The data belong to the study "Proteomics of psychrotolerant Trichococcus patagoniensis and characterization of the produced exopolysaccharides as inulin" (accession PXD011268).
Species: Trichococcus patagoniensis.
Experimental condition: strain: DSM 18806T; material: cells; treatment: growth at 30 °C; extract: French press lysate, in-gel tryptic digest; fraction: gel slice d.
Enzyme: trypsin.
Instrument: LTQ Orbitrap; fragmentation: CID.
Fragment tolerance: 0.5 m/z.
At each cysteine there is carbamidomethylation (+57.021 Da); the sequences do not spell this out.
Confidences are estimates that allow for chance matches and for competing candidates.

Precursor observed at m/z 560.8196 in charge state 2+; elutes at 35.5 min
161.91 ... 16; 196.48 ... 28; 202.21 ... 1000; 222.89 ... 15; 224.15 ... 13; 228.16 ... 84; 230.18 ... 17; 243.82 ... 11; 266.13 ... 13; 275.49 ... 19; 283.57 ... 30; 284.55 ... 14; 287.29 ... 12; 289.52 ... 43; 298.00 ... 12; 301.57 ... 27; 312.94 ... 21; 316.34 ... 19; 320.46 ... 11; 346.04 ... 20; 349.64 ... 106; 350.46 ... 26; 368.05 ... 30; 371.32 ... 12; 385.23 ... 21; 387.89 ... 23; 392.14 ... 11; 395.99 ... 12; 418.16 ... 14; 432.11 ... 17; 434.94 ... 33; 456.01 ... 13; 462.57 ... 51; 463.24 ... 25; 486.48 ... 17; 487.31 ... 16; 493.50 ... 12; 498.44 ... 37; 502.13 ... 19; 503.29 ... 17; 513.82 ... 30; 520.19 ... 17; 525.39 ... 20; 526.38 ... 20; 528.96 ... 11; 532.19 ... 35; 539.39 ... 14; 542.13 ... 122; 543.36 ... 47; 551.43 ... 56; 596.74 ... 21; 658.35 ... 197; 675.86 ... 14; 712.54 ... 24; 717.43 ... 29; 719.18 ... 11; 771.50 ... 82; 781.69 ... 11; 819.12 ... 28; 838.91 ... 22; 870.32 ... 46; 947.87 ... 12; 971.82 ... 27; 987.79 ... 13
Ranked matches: {"YSVIPVLDSK": "95%"}
Formula: C52H85N11O16; Protein's organism: Trichococcus patagoniensis; Neutral mass: 1119.625 Da
Marked peaks: 658.35 = y6; 771.50 = y7; 463.24 = b4; 542.13 = b5-H2O